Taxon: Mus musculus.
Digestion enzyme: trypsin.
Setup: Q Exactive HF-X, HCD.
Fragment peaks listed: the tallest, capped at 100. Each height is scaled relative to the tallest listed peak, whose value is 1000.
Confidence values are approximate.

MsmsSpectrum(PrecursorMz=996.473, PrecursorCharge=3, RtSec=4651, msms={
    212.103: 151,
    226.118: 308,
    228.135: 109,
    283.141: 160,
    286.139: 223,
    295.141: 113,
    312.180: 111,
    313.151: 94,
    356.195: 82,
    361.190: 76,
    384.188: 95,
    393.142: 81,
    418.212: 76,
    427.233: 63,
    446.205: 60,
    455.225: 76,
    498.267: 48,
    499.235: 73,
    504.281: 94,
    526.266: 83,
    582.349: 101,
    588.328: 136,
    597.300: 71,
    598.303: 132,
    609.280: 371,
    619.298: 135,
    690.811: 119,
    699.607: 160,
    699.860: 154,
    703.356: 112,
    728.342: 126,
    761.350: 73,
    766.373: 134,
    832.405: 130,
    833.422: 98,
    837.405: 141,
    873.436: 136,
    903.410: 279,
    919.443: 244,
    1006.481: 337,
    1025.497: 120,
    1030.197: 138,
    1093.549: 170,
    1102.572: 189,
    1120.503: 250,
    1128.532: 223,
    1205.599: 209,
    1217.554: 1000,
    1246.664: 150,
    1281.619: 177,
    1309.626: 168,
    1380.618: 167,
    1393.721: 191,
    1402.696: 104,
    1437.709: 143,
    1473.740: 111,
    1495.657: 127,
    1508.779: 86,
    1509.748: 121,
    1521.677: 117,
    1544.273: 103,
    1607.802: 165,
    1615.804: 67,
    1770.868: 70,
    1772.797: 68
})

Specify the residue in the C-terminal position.
The residue is arginine (R).

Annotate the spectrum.
312.18 is y2, 588.33 is y4, 703.36 is y5, 832.41 is y6, 919.44 is y7, 1120.50 is y9, 1217.55 is y10, 609.28 is y10^2+, 1380.62 is y11, 690.81 is y11^2+, 1495.66 is y12, 286.14 is b3, 728.34 is b7, 1102.57 is b10, 1607.80 is b14, 1770.87 is b15, 393.14 is NYD internal

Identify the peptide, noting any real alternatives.
GLDVEDVKFVINYDYPNSSEDYIHR (near certain)

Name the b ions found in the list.
b3, b7, b10, b14 and b15.